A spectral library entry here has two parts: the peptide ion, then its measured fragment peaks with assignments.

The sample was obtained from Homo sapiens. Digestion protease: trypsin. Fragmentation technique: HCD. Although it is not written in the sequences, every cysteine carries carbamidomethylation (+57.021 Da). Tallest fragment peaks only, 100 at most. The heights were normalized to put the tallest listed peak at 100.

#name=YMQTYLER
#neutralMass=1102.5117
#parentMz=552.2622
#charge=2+
m/z, Relative intensity %, Annotation
101.071, 22, imm. Q
102.056, 9, imm. E
104.053, 11, imm. M
107.049, 3, 
110.071, 26, 
112.087, 7, imm. R-NH3
115.087, 3, 
120.081, 19, 
129.102, 42, 
130.065, 3, 
130.086, 16, 
133.043, 7, 
136.075, 92, imm. Y
141.065, 4, 
143.117, 6, 
147.113, 22, 
158.092, 6, y1-NH3
159.091, 3, 
167.056, 3, 
169.061, 9, 
169.133, 6, 
174.091, 6, 
175.119, 51, y1
183.112, 6, 
185.164, 13, 
187.071, 13, 
187.144, 13, 
197.129, 7, 
199.181, 3, 
201.123, 10, 
212.103, 7, 
215.139, 13, 
219.113, 100, 
223.155, 3, 
225.042, 3, 
229.119, 8, 
231.113, 3, 
239.093, 12, 
243.133, 3, 
244.166, 10, 
247.107, 3, 
249.160, 5, 
254.149, 12, 
255.146, 3, 
257.161, 7, 
258.145, 14, 
267.116, 61, a2
267.145, 4, 
272.168, 3, 
275.171, 8, 
282.144, 6, y4-NH3++
287.136, 3, y2-NH3
295.110, 9, b2
298.140, 8, 
299.113, 7, 
300.154, 2, 
304.161, 11, y2
316.168, 3, 
355.200, 4, 
365.181, 36, 
369.124, 3, 
372.188, 6, 
383.192, 24, 
389.211, 12, 
396.204, 18, y6-H2O++
400.218, 7, y3-NH3
401.203, 3, 
417.243, 12, y3
421.218, 3, 
427.171, 7, 
445.182, 4, 
450.271, 6, 
478.267, 3, 
533.229, 8, 
534.768, 5, 
556.250, 19, 
557.242, 3, 
573.276, 52, 
580.310, 20, y4
591.286, 17, 
592.272, 3, 
646.311, 11, 
681.357, 51, y5
686.362, 3, 
695.333, 3, 
704.376, 16, 
765.389, 3, 
774.380, 3, 
775.424, 3, 
791.404, 17, y6-H2O
792.387, 26, y6-NH3
805.422, 14, 
806.415, 6, 
809.412, 87, y6
874.423, 9, 
888.400, 3, 
889.468, 3, 
890.469, 4, 
940.455, 21, y7
989.455, 11, 
Probability: 99%

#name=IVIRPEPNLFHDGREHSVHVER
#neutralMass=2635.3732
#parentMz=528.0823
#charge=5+
m/z, Relative intensity %, Annotation
120.080, 28, imm. F
129.102, 36, 
130.086, 6, 
136.075, 7, 
147.112, 10, 
158.092, 6, y1-NH3
175.118, 30, y1
185.164, 55, a2
199.107, 7, PE-CO internal
200.138, 5, 
201.122, 8, 
212.102, 7, PN internal
213.159, 16, b2
218.149, 4, 
227.101, 4, PE internal
240.133, 5, 
245.075, 5, 
253.092, 4, HD internal
253.165, 14, 
270.191, 6, IR internal
270.647, 19, y4++
285.133, 5, FH internal
304.160, 7, y2
320.181, 5, y5++
346.706, 5, 
354.193, 5, 
357.247, 8, 
363.697, 6, y6++
369.259, 6, VIR internal
400.217, 7, 
402.540, 14, y10+++
403.228, 17, y3
407.121, 5, 
460.269, 4, b8++
480.565, 7, 
480.892, 6, 
486.569, 59, y12+++
496.285, 18, IRPE internal
505.905, 5, 
506.232, 5, 
521.604, 15, 
535.591, 25, y13+++
540.286, 26, y4
566.951, 5, 
567.359, 5, 
573.285, 6, y14+++
578.539, 5, 
594.299, 5, y10-H2O++
595.355, 18, 
596.300, 5, 
602.305, 10, 
602.554, 24, 
603.307, 62, y10++
606.809, 65, 
607.060, 41, 
622.981, 4, 
627.073, 9, 
627.320, 16, 
627.570, 14, 
629.317, 5, 
631.576, 77, 
631.827, 48, 
637.651, 4, 
639.355, 9, y5
643.651, 21, y16+++
651.817, 4, y11-H2O++
652.307, 9, y11-NH3++
660.820, 58, y11++
679.387, 4, 
680.441, 6, a6
707.381, 33, b12-H2O++
708.439, 17, b6
720.344, 8, y12-H2O++
720.838, 13, y12-NH3++
726.385, 11, y6
726.869, 11, 
729.350, 100, y12++
734.345, 4, 
769.878, 5, 
792.470, 10, 
794.375, 7, y13-NH3++
802.884, 70, y13++
806.448, 29, 
807.872, 10, 
820.464, 13, 
843.426, 7, 
859.428, 9, y14++
863.446, 6, y7
864.426, 5, 
891.538, 10, a8
916.442, 11, y15++
919.532, 29, b8
921.927, 7, 
928.977, 4, 
939.530, 6, 
942.973, 5, 
964.973, 14, y16++
967.531, 11, 
992.491, 7, y8
1066.598, 8, 
Probability: 99%

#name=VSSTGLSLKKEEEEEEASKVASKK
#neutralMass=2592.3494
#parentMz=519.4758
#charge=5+
m/z, Relative intensity %, Annotation
120.080, 7, 
129.066, 16, 
129.102, 100, y1-H2O
130.086, 20, y1-NH3
136.076, 11, 
141.066, 6, 
143.081, 11, 
143.118, 10, 
147.076, 20, 
147.113, 42, y1
159.113, 35, a2
161.092, 18, 
171.076, 10, 
171.113, 9, 
173.092, 6, 
173.129, 11, 
175.072, 9, 
175.119, 13, 
179.048, 10, 
187.107, 18, b2
187.144, 8, 
189.087, 21, 
201.123, 11, 
216.135, 11, 
217.082, 16, 
228.098, 7, STG-H2O internal
240.134, 10, GLS-H2O internal
244.165, 13, 
246.108, 5, STG internal
258.108, 9, 
258.145, 10, GLS internal
259.093, 8, 
275.208, 12, y2
276.101, 49, 
294.180, 17, 
362.241, 8, y3
374.242, 6, y7++
382.206, 6, 
409.760, 11, y8++
412.181, 6, 
418.231, 8, 
433.276, 16, y4
435.241, 7, 
465.230, 7, 
493.230, 6, 
495.226, 5, 
514.523, 7, 
514.774, 9, 
532.344, 14, y5
538.805, 8, y10++
548.327, 6, 
555.556, 7, 
555.806, 6, 
580.816, 5, 
581.317, 7, 
594.318, 7, y11-H2O++
598.322, 5, 
607.311, 13, 
615.827, 6, 
638.086, 8, 
638.332, 7, 
650.344, 7, 
653.379, 12, 
655.026, 6, 
660.351, 6, 
660.447, 5, y6
677.374, 8, 
678.033, 6, 
679.376, 7, 
683.694, 17, y18+++
687.855, 6, 
688.355, 6, 
706.390, 6, 
707.385, 8, 
720.052, 6, 
721.397, 6, y19+++
727.316, 5, 
735.068, 7, 
740.396, 26, y20+++
741.076, 12, 
743.377, 26, 
743.430, 12, 
747.484, 7, y7
761.444, 12, 
768.422, 6, 
774.091, 19, y21+++
785.753, 6, 
796.898, 10, y14++
803.101, 9, y22+++
814.410, 6, 
818.521, 9, y8
820.476, 10, 
844.439, 6, 
850.449, 25, 
860.951, 10, y15++
915.991, 5, y16-H2O++
924.995, 6, y16++
947.561, 6, y9
1025.060, 9, y18++
1497.686, 6, 
Probability: 99%

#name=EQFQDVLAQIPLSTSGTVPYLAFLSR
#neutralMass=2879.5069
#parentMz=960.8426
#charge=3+
m/z, Relative intensity %, Annotation
101.071, 6, imm. Q
110.072, 4, 
120.081, 11, imm. F
129.066, 3, 
129.102, 7, 
130.087, 3, 
136.076, 6, imm. Y
147.113, 9, 
159.092, 5, 
173.129, 3, LS-CO internal
175.119, 5, y1
183.149, 15, IP-CO internal
185.128, 4, LA internal
197.128, 3, VP internal
199.180, 4, 
200.103, 8, AQ internal
201.124, 4, LS internal
211.144, 14, IP internal
227.176, 4, 
228.098, 3, 
233.128, 5, PY-CO internal
240.098, 8, b2-H2O
242.150, 2, QI internal
244.093, 3, QD internal
258.108, 9, b2
260.197, 3, 
261.123, 5, PY internal
262.152, 4, y2
276.135, 7, QF internal
280.165, 5, PLS-H2O internal
298.176, 13, PLS internal
299.175, 3, 
313.187, 9, LAQ internal
327.166, 3, 
363.203, 5, 
375.236, 4, y3
381.211, 6, 
387.164, 6, b3-H2O
391.161, 7, FQD internal
399.224, 4, DVLA internal
404.194, 3, QFQ internal
418.266, 4, 
466.231, 3, 
483.773, 6, y8++
490.231, 3, FQDV internal
515.232, 3, b4-H2O
517.335, 3, 
522.304, 8, y4
590.290, 3, 
593.340, 9, y5
608.304, 4, 
626.313, 15, 
630.251, 16, b5-H2O
706.426, 7, y6
714.352, 3, 
725.386, 7, 
729.315, 11, b6-H2O
739.392, 3, 
743.396, 4, 
747.327, 9, b6
802.414, 3, 
837.460, 5, 
842.400, 5, b7-H2O
845.960, 3, y16-H2O++
854.966, 6, y16++
860.416, 9, b7
869.475, 3, y7
903.499, 4, 
911.497, 3, y17++
912.509, 29, 
913.482, 4, 
914.433, 3, b8-NH3
921.512, 3, 
931.449, 9, b8
949.509, 3, y8-NH3
952.487, 3, 
966.540, 100, y8
973.920, 2, 
1041.501, 3, b9-H2O
1042.490, 3, b9-NH3
1057.655, 3, 
1059.510, 10, b9
1061.530, 3, 
1065.611, 11, y9
1109.570, 3, 
1154.571, 3, b10-H2O
1155.594, 4, 
1166.661, 6, y10
1172.593, 10, b10
1174.581, 3, 
1223.677, 20, y11
1292.631, 3, 
1310.710, 11, y12
1411.772, 6, y13
1462.755, 3, 
1498.794, 6, y14
1691.903, 3, y16-NH3
1708.919, 7, y16
1709.943, 5, 
1710.917, 3, 
Probability: 99%